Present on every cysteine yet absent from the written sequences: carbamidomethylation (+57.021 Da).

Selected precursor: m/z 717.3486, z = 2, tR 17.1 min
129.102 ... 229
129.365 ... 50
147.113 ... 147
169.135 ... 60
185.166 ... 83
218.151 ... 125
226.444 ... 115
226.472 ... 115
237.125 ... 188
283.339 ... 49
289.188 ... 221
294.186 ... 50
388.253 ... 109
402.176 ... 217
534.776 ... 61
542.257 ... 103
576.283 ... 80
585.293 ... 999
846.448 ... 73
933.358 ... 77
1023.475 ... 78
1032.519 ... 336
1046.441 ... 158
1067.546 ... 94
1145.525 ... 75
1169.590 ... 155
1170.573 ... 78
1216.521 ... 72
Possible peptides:
1. TYHGETDELVAAK: confident
Modified residues: none; Formula: C62H96N16O23; Calculated monoisotopic mass: 1432.6834 Da; Precursor error: -0.5 ppm; Intensity explained: 76%
Peak annotations: [(585.293, "y11++"), (1032.519, "y10"), (129.102, "y1-H2O"), (289.188, "y3"), (402.176, "b3"), (237.125, "a2"), (1046.441, "b9"), (1169.590, "y11"), (147.113, "y1"), (218.151, "y2"), (388.253, "y4"), (576.283, "y11-H2O++"), (933.358, "b8"), (1145.525, "b10"), (846.448, "y8")]

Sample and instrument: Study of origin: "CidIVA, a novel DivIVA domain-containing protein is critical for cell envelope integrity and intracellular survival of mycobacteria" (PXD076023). Sample conditions: organism: Mycobacterium smegmatis; material: cell lysate immunoprecipitate; treatment: anti-FLAG pull-down; time: 12 h growth. Proteolysis: trypsin. Fragment spectra were generated by HCD and measured on orbitrap.